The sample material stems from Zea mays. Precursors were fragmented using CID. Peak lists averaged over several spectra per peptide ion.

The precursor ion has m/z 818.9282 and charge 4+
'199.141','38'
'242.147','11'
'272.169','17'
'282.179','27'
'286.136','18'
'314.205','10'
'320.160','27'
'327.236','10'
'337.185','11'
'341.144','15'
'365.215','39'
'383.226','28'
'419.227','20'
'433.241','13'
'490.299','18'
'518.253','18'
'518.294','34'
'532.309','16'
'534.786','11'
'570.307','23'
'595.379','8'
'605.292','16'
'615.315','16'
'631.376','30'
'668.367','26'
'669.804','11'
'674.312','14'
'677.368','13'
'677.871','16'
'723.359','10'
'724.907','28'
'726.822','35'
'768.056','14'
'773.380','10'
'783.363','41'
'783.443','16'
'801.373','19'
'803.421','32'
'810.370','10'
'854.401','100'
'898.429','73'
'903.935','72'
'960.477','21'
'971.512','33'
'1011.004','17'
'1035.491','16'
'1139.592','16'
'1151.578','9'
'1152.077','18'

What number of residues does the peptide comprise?
Its length is 32 residues.

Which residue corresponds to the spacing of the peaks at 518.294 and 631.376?
Difference 113.082, in line with leucine or isoleucine (L/I) (residue mass 113.084).

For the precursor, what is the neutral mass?
Mass (neutral) 3271.684 Da, computed as (m/z − 1.00728) × 4.

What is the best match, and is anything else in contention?
VVVGYIGDPAPALTLVAAINSSEHPGESQQPR
Certainty: 0.99

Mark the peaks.
199.141 b2, 242.147 internal VAA, 272.169 y2, 282.179 internal PAL, 286.136 internal IGD, 314.205 internal TLV, 320.160 internal VGY, 337.185 internal PAPA, 341.144 internal GDPA, 383.226 internal PALT, 419.227 internal VVGY, 433.241 internal VGYI, 490.299 a5, 518.253 y9++, 518.294 b5, 595.379 internal PALTLV, 615.315 y5, 631.376 b6, 669.804 y12++, 726.822 y13++, 768.056 y22+++, 783.363 y14++, 801.373 y7, 803.421 b8, 810.370 y15-NH3++, 854.401 y16++, 898.429 y8, 903.935 y17++, 960.477 y18++, 971.512 b10, 1011.004 y19++, 1035.491 y9, 1139.592 b12, 1151.578 y22++, 1152.077 y22++ 13C

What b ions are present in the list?
b2, b5, b6, b8, b10 and b12.

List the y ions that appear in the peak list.
y2, y5, y7, y8, y9, y12, y13, y14, y16, y17, y18, y19 and y22.

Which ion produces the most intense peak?
What appears at m/z 854.401 is y16++, namely the last 16 residues (AAINSSEHPGESQQPR), charge 2+.